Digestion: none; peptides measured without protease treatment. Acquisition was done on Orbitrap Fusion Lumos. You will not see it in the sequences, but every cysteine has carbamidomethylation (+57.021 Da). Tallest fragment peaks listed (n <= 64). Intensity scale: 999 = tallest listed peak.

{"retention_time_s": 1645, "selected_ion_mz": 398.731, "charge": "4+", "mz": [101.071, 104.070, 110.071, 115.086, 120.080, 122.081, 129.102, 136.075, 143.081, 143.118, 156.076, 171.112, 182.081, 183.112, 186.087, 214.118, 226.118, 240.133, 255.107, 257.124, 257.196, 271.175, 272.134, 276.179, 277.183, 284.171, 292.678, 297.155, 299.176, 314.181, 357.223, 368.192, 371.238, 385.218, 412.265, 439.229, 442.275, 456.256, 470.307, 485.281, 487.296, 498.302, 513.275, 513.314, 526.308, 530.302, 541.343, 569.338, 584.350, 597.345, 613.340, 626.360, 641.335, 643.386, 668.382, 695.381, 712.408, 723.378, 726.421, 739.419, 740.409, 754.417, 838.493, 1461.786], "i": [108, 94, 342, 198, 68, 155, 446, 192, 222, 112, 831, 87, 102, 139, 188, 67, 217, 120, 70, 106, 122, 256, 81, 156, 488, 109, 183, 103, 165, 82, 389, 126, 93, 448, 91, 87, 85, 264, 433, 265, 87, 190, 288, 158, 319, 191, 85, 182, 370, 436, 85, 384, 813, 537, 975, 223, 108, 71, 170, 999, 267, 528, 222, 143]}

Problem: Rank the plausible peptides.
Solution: LDRIAGQVAAANKKH
Est. probability: 99%

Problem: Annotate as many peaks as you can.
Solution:
imm Q 101.071
imm H 110.071
internal-AA-CO 115.086
internal-AA 143.081
internal-VA-CO 143.118
y1+ 156.076
internal-VA 171.112
internal-GQ 186.087
internal-AAA 214.118
internal-AGQ 257.124
internal-KK 257.196
internal-DR 272.134
y2+ 284.171
y5++ 299.176
internal-ANK 314.181
a3+ 357.223
b3-NH3+ 368.192
internal-NKK 371.238
b3+ 385.218
y3+ 412.265
internal-ANKK 442.275
internal-DRIA 456.256
a4+ 470.307
b4+ 498.302
y4+ 526.308
a5+ 541.343
b5+ 569.338
y5+ 597.345
b6+ 626.360
y6+ 668.382
a7+ 726.421
y7+ 739.419
b7+ 754.417
y8+ 838.493
y14-NH3+ 1461.786

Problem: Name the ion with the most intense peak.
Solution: m/z 739.419 is labelled y7+, which refers to the last 7 residues (AAANKKH), charge 1+.

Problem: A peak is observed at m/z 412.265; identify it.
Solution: The peak at m/z 412.265 is assigned to y3+, which represents the last 3 residues (KKH), charge 1+.